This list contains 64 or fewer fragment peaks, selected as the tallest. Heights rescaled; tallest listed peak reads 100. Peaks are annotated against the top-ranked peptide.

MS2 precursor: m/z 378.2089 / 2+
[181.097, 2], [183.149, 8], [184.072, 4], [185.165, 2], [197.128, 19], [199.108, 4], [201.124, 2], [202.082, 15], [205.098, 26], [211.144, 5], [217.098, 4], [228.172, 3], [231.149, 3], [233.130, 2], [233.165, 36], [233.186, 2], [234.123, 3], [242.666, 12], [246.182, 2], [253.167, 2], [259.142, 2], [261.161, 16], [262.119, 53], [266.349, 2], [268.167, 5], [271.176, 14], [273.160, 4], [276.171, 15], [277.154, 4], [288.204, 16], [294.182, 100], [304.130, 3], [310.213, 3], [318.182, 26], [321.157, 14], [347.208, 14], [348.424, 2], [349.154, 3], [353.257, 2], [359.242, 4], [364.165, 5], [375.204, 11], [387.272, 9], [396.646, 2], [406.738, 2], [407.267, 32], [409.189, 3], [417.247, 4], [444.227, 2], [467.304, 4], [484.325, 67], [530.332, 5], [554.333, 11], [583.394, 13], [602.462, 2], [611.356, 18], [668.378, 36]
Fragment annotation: b3-18 at 184.072; b3 at 202.082; int(GGF) at 262.119; y2-18 at 276.171; y2-17 at 277.154; y2 at 294.182; int(GFL) at 318.182; a4 at 321.157; b4 at 349.154; int(GGFL) at 375.204; y3 at 407.267; b5-18 at 444.227; y4 at 554.333; y5 at 611.356; y6 at 668.378
Peptide call: SGGFLFK, firm
Molecular formula: C37H54N8O9 | Calculated monoisotopic mass: 754.4014 Da | Explained intensity: 50% | Bond coverage: 5 of 6 | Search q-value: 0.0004 | Residues the ladder does not order: F6-K7

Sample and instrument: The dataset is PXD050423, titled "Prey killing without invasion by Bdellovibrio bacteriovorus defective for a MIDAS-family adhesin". Proteomics of empty E. coli prey bdelloplasts left after predation by a Bdellovibrio bacteriovorus mutant lacking the MIDAS adhesin gene bd0875. The aim was to show that predator proteins secreted during failed invasion remain in the dead prey. A single enriched sample was analysed. The sample: organism: Escherichia coli prey with Bdellovibrio bacteriovorus predator; strain: B. bacteriovorus HD100 Δbd0875 on E. coli S17-1; material: empty bdelloplasts enriched by Percoll gradient; genotype: predator deletion of bd0875 (MIDAS adhesin). Proteins were digested with trypsin. MS instrument: Q Exactive | fragmentation: HCD.